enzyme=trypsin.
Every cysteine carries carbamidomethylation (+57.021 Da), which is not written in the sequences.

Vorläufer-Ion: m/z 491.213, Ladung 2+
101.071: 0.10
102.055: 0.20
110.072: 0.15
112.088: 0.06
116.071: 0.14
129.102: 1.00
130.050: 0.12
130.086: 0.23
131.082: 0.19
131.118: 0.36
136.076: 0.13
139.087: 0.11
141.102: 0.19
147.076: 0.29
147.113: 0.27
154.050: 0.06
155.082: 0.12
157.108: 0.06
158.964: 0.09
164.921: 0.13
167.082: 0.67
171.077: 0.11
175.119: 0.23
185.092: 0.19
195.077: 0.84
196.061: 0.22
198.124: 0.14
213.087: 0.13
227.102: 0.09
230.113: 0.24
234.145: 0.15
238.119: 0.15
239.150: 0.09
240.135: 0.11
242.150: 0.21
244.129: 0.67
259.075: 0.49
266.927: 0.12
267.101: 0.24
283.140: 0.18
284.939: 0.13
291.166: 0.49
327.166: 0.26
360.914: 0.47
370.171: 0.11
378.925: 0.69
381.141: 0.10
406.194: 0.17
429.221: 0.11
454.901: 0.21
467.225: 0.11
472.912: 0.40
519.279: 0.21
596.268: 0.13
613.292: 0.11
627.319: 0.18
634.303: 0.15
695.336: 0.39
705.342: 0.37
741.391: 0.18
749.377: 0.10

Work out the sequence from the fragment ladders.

Since the precursor at m/z 491.213 has charge 2+, its neutral mass is 980.411 Da.

From the C-terminus, the y series, with water plus one proton (19.018) as its origin:
y1 147.113: +128.095 = K
y2 234.145: +87.032 = S
y3 291.166: +57.021 = G
y4 406.194: +115.028 = D
y5 519.279: +113.085 = L/I
y6 634.303: +115.024 = D
y7 705.342: +71.039 = A
From the final y ion to the full peptide (MH+): 276.08 = a mass that would fit E + M(+15.99)

From these steps alone: [276.08 Da]ADLDGSK. L is written for L/I.

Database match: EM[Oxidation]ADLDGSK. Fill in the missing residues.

276.08 = EM[Oxidation] (calculated 276.078)
Calculated mass 980.412 Da; observed 980.411 Da.

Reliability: 99%
Annotated peaks:
mz,ion
102.055,a1
129.102,y1-H2O
130.086,y1-NH3
147.113,y1
213.087,b2-CH4SO
234.145,y2
259.075,b2-H2O
291.166,y3
406.194,y4
519.279,y5
634.303,y6
705.342,y7